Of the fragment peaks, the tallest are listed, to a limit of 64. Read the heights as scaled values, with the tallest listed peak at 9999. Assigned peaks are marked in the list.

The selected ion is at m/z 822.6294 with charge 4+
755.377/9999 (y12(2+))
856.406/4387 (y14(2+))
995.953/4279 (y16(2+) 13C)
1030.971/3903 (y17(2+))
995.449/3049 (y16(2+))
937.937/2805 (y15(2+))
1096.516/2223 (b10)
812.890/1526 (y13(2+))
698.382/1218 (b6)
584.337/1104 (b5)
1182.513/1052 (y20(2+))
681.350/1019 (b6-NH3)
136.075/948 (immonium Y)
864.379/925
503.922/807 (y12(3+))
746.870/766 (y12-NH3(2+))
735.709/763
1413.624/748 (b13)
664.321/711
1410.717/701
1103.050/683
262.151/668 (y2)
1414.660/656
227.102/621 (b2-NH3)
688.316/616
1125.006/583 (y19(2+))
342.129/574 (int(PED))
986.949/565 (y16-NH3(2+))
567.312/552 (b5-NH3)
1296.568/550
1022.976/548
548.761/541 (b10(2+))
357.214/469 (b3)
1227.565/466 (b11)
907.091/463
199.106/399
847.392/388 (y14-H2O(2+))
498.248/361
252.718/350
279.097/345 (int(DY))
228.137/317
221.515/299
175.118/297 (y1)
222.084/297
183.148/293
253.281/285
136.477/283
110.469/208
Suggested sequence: DKLNINPEDGMADYSDPSYVKQMERESR
Est. probability: 99%
Runners-up: none
Chemical formula: C137H215N39O51S2
Precursor error: +0.4 ppm
Share of listed intensity explained: 83%
Bond coverage: 14 of 27
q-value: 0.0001
From protein: Cell division cycle 5-like protein (CDC5L, Q99459)
Organism: Homo sapiens

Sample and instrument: Sample species: Homo sapiens. Recorded for this sample: strain: HAP1; material: cells; genotype: ADO knockout, transfected with JUNB-FLAG plasmid; health: chronic myelogenous leukemia derived cell line; treatment: non-targeting control siRNA; dose: 25 nM siRNA; medium: IMDM; extract: JUNB-FLAG immunoprecipitation (Flag-Trap), Arg-C digest. The peptide ions were fragmented by HCD; the mass spectrometer was Orbitrap Eclipse.